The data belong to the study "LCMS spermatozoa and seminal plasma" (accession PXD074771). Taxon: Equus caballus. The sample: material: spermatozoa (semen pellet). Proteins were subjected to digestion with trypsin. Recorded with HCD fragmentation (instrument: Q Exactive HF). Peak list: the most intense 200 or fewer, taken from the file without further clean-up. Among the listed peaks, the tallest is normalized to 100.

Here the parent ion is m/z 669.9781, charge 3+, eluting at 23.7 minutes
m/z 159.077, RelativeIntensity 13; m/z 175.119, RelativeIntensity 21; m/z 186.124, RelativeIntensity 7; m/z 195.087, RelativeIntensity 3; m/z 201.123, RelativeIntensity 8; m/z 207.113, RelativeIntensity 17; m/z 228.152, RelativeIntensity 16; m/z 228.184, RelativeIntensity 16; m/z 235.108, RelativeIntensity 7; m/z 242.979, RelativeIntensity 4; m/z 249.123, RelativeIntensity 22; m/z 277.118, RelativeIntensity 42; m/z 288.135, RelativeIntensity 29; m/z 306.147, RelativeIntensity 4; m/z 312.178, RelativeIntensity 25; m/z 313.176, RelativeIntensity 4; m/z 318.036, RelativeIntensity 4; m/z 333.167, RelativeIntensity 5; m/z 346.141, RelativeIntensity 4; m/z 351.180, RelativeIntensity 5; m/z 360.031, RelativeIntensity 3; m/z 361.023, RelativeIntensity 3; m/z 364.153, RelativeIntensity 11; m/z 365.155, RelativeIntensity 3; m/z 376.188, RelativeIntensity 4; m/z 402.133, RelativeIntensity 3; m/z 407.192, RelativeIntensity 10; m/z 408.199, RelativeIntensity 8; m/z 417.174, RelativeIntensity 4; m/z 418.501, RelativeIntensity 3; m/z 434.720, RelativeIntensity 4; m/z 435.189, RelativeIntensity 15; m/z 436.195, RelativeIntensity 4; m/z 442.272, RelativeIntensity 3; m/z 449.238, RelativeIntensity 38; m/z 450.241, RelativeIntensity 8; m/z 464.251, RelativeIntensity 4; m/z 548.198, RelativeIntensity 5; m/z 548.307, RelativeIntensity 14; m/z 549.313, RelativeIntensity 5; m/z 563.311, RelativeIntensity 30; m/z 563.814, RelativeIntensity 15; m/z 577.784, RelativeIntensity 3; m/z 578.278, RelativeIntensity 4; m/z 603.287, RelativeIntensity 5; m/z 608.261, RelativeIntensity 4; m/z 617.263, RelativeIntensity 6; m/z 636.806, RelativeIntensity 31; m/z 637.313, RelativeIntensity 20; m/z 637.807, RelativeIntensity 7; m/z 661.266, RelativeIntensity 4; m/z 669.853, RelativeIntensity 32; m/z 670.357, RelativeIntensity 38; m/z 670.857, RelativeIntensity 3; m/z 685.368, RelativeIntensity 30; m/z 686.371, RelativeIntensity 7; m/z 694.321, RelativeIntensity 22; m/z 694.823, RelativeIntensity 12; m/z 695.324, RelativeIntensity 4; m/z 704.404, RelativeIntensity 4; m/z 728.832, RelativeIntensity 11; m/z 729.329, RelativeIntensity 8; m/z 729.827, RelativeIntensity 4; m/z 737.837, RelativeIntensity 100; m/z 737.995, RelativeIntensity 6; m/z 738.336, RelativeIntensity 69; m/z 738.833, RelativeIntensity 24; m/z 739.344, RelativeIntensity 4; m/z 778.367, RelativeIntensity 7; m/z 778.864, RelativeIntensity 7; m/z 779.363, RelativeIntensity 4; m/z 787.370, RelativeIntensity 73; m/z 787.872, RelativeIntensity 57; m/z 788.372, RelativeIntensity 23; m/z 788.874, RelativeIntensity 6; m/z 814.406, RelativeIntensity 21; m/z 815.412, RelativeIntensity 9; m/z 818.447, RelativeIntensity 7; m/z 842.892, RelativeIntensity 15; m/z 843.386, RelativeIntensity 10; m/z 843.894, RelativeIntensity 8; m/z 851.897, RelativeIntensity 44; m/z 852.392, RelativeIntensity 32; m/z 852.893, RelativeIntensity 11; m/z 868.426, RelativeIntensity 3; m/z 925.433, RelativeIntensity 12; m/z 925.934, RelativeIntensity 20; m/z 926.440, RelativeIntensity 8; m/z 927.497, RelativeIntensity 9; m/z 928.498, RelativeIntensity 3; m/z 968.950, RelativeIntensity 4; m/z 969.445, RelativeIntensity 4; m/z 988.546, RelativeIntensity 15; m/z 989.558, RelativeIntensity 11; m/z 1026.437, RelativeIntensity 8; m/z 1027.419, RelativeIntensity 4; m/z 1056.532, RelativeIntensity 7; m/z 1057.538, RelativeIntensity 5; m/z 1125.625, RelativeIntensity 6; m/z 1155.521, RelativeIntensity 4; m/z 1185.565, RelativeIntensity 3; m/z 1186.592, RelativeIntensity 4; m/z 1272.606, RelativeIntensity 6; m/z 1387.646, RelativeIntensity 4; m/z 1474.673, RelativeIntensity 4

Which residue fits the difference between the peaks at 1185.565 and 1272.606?
Here the gap is 87.041, a match for serine (S) with its residue mass of 87.032.

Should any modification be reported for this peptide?
No modification to report.

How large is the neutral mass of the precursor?
2006.912 Da. Working: subtract the proton mass 1.00728 from the m/z, then multiply by 3.

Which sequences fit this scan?
- ASFEVSDSEELEHVHHR 99%

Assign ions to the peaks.
b2 at 159.08, y1 at 175.12, SF-CO internal at 207.11, SF internal at 235.11, FE-CO internal at 249.12, FE internal at 277.12, b3-H2O at 288.14, b3 at 306.15, y2 at 312.18, SFE-H2O internal at 346.14, SFE internal at 364.15, SFE internal M+1 at 365.16, FEV internal at 376.19, a4 at 407.19, b4-H2O at 417.17, b4 at 435.19, b4 M+1 at 436.20, y3 at 449.24, y3 M+1 at 450.24, y7²⁺ at 464.25, y4 at 548.31, y4 M+1 at 549.31, b6-H2O at 603.29, y10²⁺ at 636.81, y10²⁺ M+1 at 637.31, y5 at 685.37, y5 M+1 at 686.37, y11²⁺ at 694.32, y11²⁺ M+1 at 694.82, y11²⁺ M+2 at 695.32, y12-H2O²⁺ at 728.83, y12-H2O²⁺ M+1 at 729.33, y12-H2O²⁺ M+2 at 729.83, y12²⁺ at 737.84, y12²⁺ M+1 at 738.34, y12²⁺ M+2 at 738.83, y13-H2O²⁺ at 778.37, y13-H2O²⁺ M+1 at 778.86, y13-H2O²⁺ M+2 at 779.36, y13²⁺ at 787.37, y13²⁺ M+1 at 787.87, y13²⁺ M+2 at 788.37, y13²⁺ M+3 at 788.87, y6 at 814.41, y6 M+1 at 815.41, y14-H2O²⁺ at 842.89, y14-H2O²⁺ M+1 at 843.39, y14-H2O²⁺ M+2 at 843.89, y14²⁺ at 851.90, y14²⁺ M+1 at 852.39, y14²⁺ M+2 at 852.89, y15²⁺ at 925.43, y15²⁺ M+1 at 925.93, y15²⁺ M+2 at 926.44, y7 at 927.50, y7 M+1 at 928.50, y16²⁺ at 968.95, y16²⁺ M+1 at 969.45, y8 at 1056.53, y8 M+1 at 1057.54, y9 at 1185.57, y10 at 1272.61, y11 at 1387.65, y12 at 1474.67

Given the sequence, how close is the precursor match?
Against the calculated m/z of 669.9767, the error is +2.1 ppm.

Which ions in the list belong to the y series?
y1, y2, y3, y4, y5, y6, y7, y8, y9, y10, y11, y12, y13, y14, y15 and y16.

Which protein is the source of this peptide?
ATP-dependent 6-phosphofructokinase (PFKP, A0A5F5PZA2), residues 827 to 843.

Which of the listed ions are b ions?
b2, b3 and b4.